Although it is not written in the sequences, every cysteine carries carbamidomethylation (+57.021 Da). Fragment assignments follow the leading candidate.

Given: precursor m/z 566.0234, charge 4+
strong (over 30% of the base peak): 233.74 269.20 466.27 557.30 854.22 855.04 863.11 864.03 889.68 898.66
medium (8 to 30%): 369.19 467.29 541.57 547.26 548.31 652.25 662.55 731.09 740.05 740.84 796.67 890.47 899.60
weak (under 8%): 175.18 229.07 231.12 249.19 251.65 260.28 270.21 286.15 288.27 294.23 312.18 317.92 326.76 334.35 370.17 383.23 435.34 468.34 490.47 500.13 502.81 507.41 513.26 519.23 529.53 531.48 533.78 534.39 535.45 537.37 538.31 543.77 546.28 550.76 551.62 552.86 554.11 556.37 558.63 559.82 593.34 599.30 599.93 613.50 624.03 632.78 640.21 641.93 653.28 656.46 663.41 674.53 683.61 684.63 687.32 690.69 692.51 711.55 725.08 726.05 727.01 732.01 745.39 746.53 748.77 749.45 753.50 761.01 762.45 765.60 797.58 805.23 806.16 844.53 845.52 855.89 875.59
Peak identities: 175.18 y1 +R, 312.18 y2 +H, 369.19 y3 +G, 466.27 y4 +P, 233.74 y4++, 537.37 y5 +A, 269.20 y5++, 652.25 y6 +D, 490.47 y9++ +TII, 541.57 y13+++, 662.55 y16+++ +FTD, 863.11 b13++, 898.66 b14++ +A, 740.05 b11-H2O++, 889.68 b14-H2O++, 249.19 a2, 370.17 y3 isotope, 467.29 y4 isotope, 538.31 y5 isotope, 653.28 y6 isotope
Interpretation: EFFTDRWHYTIIDAPGHR
Reliability: 0.99
Calculated mass: 2260.0814 Da; Matched intensity: 48%; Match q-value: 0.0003; Neutral mass: 2260.064 Da

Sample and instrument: The sample originates from Chlamydomonas reinhardtii. Recorded for this sample: run type: fraction series; strain: UTEX 2337 (cell wall-less); material: whole cells; extract: nuclear extract (CelLytic PN kit); method: size exclusion fractionation (BioSep-SEC-s4000), Orbitrap Fusion; fraction: 34. Cleavage enzyme: trypsin. Fragment tolerance: 0.5 m/z.